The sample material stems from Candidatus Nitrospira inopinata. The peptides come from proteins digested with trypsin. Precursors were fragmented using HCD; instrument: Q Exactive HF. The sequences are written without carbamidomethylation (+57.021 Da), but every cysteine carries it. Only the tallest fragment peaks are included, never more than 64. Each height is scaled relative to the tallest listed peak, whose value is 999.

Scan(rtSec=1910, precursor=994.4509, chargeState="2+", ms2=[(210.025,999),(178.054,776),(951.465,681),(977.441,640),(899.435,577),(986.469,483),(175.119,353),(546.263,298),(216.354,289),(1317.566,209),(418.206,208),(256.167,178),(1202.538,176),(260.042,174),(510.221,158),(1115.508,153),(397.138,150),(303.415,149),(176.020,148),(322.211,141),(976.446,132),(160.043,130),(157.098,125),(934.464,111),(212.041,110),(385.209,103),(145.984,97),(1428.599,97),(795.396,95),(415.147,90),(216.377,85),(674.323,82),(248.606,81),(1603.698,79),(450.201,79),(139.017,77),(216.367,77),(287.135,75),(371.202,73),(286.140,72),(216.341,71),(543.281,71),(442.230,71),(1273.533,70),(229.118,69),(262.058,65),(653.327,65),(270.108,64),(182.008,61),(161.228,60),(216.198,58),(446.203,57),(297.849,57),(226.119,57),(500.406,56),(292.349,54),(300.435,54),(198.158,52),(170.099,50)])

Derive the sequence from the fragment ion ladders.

Precursor m/z = 994.4509, charge = 2+, neutral mass = 1986.887 Da.

y series, reading in from the C-terminus, initial value water plus a proton (19.018):
y1 175.119: +156.101 = R
y? 418.206: +243.087 = a gap, perhaps D + Q, or E + N, or G + W
y? 546.263: +128.057 = a gap, perhaps Q, or A + G
y? 674.323: +128.060 = Q
y? 899.435: +225.112 = a gap, perhaps P + Q
y? 986.469: +87.034 = S
y? 1115.508: +129.039 = E
y? 1202.538: +87.030 = S
y? 1317.566: +115.028 = D
y? 1603.698: +286.132 = a gap that this step does not resolve
Remainder from the last y ion to MH+: 384.20 = a gap that this step does not resolve

Stepping through the b ions from the N-terminus, beginning from a proton (1.007):
b? 157.098: +156.091 = a gap, perhaps R, or G + V
b? 256.167: +99.069 = V
b? 385.209: +129.042 = E
b? 442.230: +57.021 = G
b? 543.281: +101.051 = T

Joining the ladders at b 543.281 and y 1317.566: 128.05 = Q

Together the steps give [156.091]VEGTQDSES[225.112]Q[128.057][243.087]R, with each open stretch written as its mass.

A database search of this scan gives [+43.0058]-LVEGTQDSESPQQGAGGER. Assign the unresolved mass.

[+43.0058]-L weighs 156.090, for the gap of 156.091.
PQ weighs 225.111, for the gap of 225.112.
GA weighs 128.059, for the gap of 128.057.
GGE weighs 243.086, for the gap of 243.087.
The peptide's calculated mass is 1986.888 Da.

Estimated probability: 0.90
Ion assignments:
175.119 y1
418.206 y4
546.263 y6
674.323 y7
899.435 y9
986.469 y10
1115.508 y11
1202.538 y12
1317.566 y13
1603.698 y16
157.098 b1
256.167 b2
385.209 b3
442.230 b4
543.281 b5
287.135 y2-NH3
1428.599 y14-NH3
653.327 b6-H2O
286.140 internal VEG